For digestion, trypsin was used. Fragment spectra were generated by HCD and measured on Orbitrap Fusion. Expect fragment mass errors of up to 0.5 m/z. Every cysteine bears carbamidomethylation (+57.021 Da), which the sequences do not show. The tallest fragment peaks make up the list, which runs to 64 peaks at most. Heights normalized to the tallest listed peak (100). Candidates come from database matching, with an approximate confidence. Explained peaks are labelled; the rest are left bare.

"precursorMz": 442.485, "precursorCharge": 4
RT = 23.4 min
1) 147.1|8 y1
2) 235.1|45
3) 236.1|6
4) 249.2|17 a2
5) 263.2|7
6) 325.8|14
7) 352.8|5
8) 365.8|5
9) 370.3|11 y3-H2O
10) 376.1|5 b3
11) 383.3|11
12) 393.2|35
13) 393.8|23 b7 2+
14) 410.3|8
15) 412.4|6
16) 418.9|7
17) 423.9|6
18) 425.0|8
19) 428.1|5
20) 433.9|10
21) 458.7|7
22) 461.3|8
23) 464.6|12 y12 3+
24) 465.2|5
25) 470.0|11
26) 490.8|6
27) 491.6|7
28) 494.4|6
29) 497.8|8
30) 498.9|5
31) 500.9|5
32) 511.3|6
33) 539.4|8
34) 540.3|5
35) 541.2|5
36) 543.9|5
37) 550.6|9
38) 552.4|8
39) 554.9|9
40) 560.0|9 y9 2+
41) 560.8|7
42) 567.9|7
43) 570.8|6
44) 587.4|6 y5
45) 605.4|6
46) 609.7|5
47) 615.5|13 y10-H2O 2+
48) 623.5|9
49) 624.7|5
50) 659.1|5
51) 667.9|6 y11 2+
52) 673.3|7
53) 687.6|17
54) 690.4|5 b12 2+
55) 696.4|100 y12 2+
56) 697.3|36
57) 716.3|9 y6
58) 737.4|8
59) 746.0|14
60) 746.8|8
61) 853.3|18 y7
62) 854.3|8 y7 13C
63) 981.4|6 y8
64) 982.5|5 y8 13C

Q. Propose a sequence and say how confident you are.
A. IYVGSEHKHEAQQLK (99%)

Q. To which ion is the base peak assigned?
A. You are looking at y12 2+ at m/z 696.4, which corresponds to the last 12 residues (GSEHKHEAQQLK), charge 2+.

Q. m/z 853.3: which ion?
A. That's y7 at m/z 853.3, in other words the last 7 residues (HEAQQLK), charge 1+.

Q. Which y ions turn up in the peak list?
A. y1, y5, y6, y7, y8, y9, y11 and y12.

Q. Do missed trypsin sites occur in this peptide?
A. missed=1; after K8.